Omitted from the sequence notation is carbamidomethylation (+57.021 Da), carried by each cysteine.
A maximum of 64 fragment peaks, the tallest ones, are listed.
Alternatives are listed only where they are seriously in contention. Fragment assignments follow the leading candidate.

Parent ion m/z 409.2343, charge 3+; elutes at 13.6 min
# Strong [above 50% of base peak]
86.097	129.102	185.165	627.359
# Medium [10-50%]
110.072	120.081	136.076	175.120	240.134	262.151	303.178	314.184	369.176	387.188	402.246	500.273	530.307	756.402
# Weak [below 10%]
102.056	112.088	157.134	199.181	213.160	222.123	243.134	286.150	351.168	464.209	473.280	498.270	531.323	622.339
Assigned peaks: y1 = 175.12, y2 = 303.18, y3 = 402.25, y4 = 473.28, y5 = 530.31, y6 = 627.36, y6²⁺ = 314.18, y7 = 756.40, b2 = 213.16, y2-NH3 = 286.15, y9-H2O²⁺ = 498.27, a2 = 185.17, IE internal = 243.13, EKE-H2O internal = 369.18, EKE internal = 387.19, IEKE internal = 500.27, imm(L/I) = 86.10, imm(E) = 102.06, imm(R-NH3) = 112.09
Candidate: VIEKEPGAVQR
Chance of being right: 99%
Runners-up: nothing close
Molecular formula: C53H92N16O17 | Matched intensity: 67% | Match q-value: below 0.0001 | Source protein: Transcriptional regulator, XRE family (Pden_0485, A1AZA3) | Taxon: Paracoccus denitrificans | Residues whose order the peaks leave open: V1-I2, E3-K4

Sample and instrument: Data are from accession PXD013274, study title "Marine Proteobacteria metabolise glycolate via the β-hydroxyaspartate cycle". organism=Paracoccus denitrificans PD1222. Conditions of this sample: strain: PD1222; material: cells; time: mid-exponential phase; extract: SDS lysate, tryptic peptides (SP3). Peptides were generated by digestion with trypsin. The data come from Q Exactive.